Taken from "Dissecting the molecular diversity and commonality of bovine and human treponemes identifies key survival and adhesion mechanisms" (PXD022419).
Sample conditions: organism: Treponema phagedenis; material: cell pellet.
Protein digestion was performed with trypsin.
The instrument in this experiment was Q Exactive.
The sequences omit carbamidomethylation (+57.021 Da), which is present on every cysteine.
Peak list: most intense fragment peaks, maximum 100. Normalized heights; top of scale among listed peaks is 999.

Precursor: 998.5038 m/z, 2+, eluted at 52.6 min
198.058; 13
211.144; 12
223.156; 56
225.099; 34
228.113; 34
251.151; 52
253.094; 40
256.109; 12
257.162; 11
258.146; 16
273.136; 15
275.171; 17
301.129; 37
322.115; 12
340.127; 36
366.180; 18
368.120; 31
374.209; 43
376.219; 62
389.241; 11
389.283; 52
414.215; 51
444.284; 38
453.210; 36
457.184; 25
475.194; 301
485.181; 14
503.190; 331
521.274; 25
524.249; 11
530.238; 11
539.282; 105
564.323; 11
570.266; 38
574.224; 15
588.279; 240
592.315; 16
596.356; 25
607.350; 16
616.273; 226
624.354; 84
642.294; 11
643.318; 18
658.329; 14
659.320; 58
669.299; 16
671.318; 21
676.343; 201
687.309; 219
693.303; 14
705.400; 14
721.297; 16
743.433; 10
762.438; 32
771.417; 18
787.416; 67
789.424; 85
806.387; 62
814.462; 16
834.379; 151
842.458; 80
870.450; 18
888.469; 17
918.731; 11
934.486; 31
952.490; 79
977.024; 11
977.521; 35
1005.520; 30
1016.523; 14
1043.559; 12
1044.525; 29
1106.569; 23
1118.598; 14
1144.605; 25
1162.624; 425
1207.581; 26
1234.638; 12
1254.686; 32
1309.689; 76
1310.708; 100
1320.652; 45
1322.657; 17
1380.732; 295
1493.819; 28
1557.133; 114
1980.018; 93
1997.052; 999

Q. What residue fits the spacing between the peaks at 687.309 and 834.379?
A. The observed gap, 147.070, agrees with the residue mass of phenylalanine (F), 147.068.

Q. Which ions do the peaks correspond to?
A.
* 275.171 = y(2)
* 376.219 = y(3)
* 539.282 = y(4)
* 676.343 = y(5)
* 789.424 = y(6)
* 952.490 = y(7)
* 1162.624 = y(9)
* 1309.689 = y(10)
* 1380.732 = y(11)
* 1493.819 = y(12)
* 503.190 = b(4)
* 616.273 = b(5)
* 687.309 = b(6)
* 834.379 = b(7)
* 1044.525 = b(9)
* 1207.581 = b(10)
* 1320.652 = b(11)
* 257.162 = y(2)-H2O
* 258.146 = y(2)-NH3
* 521.274 = y(4)-H2O
* 658.329 = y(5)-H2O
* 659.320 = y(5)-NH3
* 771.417 = y(6)-H2O
* 934.486 = y(7)-H2O
* 1144.605 = y(9)-H2O
* 485.181 = b(4)-H2O
* 669.299 = b(6)-H2O
* 475.194 = a(4)
* 588.279 = a(5)
* 806.387 = a(7)
* 1016.523 = a(9)
* 211.144 = int PI
* 223.156 = int HI-CO
* 225.099 = int DH-CO
* 251.151 = int HI
* 253.094 = int DH
* 273.136 = int HY-CO
* 301.129 = int HY
* 322.115 = int SDH-H2O
* 340.127 = int SDH
* 366.180 = int DHI
* 374.209 = int PIY
* 414.215 = int YLH
* 453.210 = int SDHI
* 530.238 = int HYTQ
* 624.354 = int PIYLH
* 787.416 = int PIYLHY

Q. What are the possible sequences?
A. YSDHIAFPIYLHYTQK
Confidence in the match: very high, 99%

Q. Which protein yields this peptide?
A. Chaperone protein HtpG (htpG, A0AAE6M825, Treponema phagedenis), residues 206 to 221.